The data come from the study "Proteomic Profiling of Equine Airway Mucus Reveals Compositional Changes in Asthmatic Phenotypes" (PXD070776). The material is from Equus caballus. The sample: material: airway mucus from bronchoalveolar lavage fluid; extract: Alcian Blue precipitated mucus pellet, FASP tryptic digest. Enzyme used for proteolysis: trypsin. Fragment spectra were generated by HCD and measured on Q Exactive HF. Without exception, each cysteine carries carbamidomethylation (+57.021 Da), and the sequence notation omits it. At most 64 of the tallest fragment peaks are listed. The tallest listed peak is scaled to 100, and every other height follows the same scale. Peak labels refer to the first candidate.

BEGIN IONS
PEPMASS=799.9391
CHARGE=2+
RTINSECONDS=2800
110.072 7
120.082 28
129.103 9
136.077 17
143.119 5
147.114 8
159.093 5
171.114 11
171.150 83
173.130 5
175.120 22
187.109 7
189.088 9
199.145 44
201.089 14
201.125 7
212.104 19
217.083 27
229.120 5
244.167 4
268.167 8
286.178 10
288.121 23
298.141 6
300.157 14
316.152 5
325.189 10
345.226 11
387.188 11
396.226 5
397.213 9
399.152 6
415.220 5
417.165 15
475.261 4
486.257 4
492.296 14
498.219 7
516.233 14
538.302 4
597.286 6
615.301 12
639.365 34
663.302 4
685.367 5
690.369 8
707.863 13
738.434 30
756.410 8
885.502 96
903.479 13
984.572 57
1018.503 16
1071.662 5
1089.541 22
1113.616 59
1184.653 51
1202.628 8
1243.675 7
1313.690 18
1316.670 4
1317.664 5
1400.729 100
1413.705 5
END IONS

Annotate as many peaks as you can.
{"175.120": "y1 +R", "345.226": "y3 +GI", "492.296": "y4 +F", "639.365": "y5 +F", "738.434": "y6 +V", "885.502": "y7 +F", "984.572": "y8 +V", "1113.616": "y9 +E", "1184.653": "y10 +A", "1313.690": "y11 +E", "1400.729": "y12 +S", "199.145": "b2 +VV", "286.178": "b3 +S", "415.220": "b4 +E", "486.257": "b5 +A", "615.301": "b6 +E", "268.167": "b3-18", "397.213": "b4-18", "597.286": "b6-18", "171.150": "a2", "143.119": "GI-28 internal", "171.114": "GI internal", "187.109": "VS internal", "189.088": "SE-28 internal", "201.089": "EA internal", "201.125": "EV-28 internal", "217.083": "SE internal", "229.120": "EV internal", "288.121": "SEA internal", "298.141": "VSE-18 internal", "300.157": "AEV internal", "316.152": "VSE internal", "387.188": "VSEA internal", "417.165": "SEAE internal", "475.261": "EVFV internal", "120.082": "immonium F"}

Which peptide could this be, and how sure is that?
VVSEAEVFVFFGIR (confidence 0.99)

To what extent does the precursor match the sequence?
The calculated value is m/z 799.9325, and the resulting error is +8.3 ppm.

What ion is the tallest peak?
m/z 1400.729 is assigned as y12, that is, the last 12 residues (SEAEVFVFFGIR), charge 1+.